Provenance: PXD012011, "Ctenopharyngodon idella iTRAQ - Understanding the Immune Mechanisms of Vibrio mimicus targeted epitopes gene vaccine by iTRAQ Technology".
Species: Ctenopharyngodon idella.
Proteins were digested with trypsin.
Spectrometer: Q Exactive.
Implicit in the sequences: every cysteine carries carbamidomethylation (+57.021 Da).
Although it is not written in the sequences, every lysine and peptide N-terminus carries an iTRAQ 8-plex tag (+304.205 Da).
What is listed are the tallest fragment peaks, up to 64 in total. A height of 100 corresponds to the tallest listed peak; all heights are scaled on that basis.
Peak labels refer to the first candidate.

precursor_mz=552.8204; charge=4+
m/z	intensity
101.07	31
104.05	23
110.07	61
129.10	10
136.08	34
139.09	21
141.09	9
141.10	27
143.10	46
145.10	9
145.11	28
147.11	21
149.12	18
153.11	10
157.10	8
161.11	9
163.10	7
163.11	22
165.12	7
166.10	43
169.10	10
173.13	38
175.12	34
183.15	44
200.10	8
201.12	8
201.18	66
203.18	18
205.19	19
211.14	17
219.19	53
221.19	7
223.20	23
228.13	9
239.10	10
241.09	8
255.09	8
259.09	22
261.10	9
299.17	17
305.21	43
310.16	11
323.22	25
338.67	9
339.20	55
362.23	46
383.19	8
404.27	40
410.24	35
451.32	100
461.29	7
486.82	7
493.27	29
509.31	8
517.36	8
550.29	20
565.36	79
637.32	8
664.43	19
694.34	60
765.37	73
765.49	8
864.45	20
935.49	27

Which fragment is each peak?
451.32 y_1, 565.36 y_2, 664.43 y_3, 362.23 b_1, 493.27 b_2, 550.29 b_3, 637.32 b_4, 694.34 b_5, 765.37 b_6, 864.45 b_7, 935.49 b_8, 228.13 internal GAV, 299.17 internal QAV, 339.20 internal PIQ, 410.24 internal APIQ, 509.31 internal PIQAV, 101.07 Q immonium, 104.05 M immonium, 305.21 cleaved tag

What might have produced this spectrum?
GMGSGAVAPIQAVTVNK - confident

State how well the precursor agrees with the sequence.
The computed m/z is 552.8212; the error is therefore -1.5 ppm.

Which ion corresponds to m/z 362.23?
Identity of m/z 362.23: b_1 - the first residue (G), charge 1+.

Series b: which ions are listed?
b1, b2, b3, b4, b5, b6, b7 and b8.

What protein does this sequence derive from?
Keratin-like protein (C1KH73), residues 21 to 37.